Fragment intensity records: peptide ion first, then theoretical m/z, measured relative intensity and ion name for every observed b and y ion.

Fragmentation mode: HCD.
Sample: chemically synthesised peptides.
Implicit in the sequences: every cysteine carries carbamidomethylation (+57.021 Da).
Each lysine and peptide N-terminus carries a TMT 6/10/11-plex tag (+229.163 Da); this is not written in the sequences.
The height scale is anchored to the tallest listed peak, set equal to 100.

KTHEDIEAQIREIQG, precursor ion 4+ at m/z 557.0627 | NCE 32
204.098 = 9 = y2
294.218 = 4 = b1^2
318.864 = 2 = b4^3
344.742 = 2 = b2^2
357.206 = 50 = b5^3
358.208 = 1 = y6^2
394.901 = 7 = b6^3
413.271 = 13 = b3^2
437.915 = 11 = b7^3
461.594 = 7 = b8^3
477.792 = 9 = b4^2
535.306 = 100 = b5^2
591.848 = 20 = b6^2
594.009 = 13 = b11^3
602.326 = 5 = y5
637.023 = 54 = b12^3
656.369 = 28 = b7^2
674.718 = 22 = b13^3
691.888 = 9 = b8^2
715.410 = 7 = y6
717.404 = 5 = b14^3
755.917 = 9 = b9^2
812.459 = 2 = b10^2
843.468 = 4 = y7
914.505 = 4 = y8

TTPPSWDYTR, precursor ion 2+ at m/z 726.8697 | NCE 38
175.119 = 42 = y1
276.167 = 7 = y2
331.218 = 52 = b1
432.266 = 65 = b2
439.230 = 100 = y3
462.714 = 4 = y7^2
511.241 = 7 = y8^2
554.257 = 6 = y4
713.403 = 20 = b5
740.336 = 4 = y5
827.368 = 4 = y6
899.482 = 5 = b6
924.421 = 19 = y7
1014.509 = 33 = b7
1021.474 = 65 = y8
1122.521 = 14 = y9
1278.620 = 6 = b9

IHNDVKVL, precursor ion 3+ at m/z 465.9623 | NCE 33
132.102 = 5 = y1
231.170 = 6 = y2
240.660 = 11 = b2^2
297.682 = 19 = b3^2
343.254 = 15 = b1
344.252 = 4 = y4^2
355.195 = 100 = b4^2
404.729 = 11 = b5^2
480.313 = 21 = b2
583.358 = 14 = b6^2
588.428 = 28 = y3
594.356 = 2 = b3
687.497 = 7 = y4
709.383 = 5 = b4
802.524 = 3 = y5
916.567 = 2 = y6